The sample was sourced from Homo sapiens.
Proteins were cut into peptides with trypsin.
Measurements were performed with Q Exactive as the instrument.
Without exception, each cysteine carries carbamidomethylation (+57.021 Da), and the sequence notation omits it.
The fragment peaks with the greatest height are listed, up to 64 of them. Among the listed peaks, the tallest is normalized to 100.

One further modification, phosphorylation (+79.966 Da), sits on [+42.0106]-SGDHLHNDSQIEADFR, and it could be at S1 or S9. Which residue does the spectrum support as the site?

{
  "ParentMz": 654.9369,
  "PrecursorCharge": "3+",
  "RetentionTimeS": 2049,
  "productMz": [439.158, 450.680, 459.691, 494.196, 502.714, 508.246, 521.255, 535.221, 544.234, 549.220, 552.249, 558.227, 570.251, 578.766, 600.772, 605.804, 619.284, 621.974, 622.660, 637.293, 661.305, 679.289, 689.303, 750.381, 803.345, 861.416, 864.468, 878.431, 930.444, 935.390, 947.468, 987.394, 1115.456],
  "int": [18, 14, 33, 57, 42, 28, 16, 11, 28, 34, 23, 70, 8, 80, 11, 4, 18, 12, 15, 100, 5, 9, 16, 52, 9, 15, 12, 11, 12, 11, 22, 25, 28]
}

What is seen for b4 at 439.158, b8^2 at 459.691 and b5 at 552.249 fits S9 and does not fit S1. S9 carries the modification: [+42.0106]-SGDHLHNDS[+79.9663]QIEADFR.

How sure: 99%
Labelled peaks: 637.29 = y5 | 750.38 = y6 +I | 878.43 = y7 +Q | 439.16 = b4 | 552.25 = b5 +L | 689.30 = b6 +H | 803.35 = b7 +N | 459.69 = b8^2 +D | 619.28 = y5-H2O | 861.42 = y7-NH3 | 947.47 = y8-H3PO4 | 450.68 = b8-H2O^2 | 987.39 = b9-H3PO4 | 494.20 = b9-H3PO4^2 | 1115.46 = b10-H3PO4 | 558.23 = b10-H3PO4^2 | 679.29 = b12-H3PO4^2 | 661.31 = a6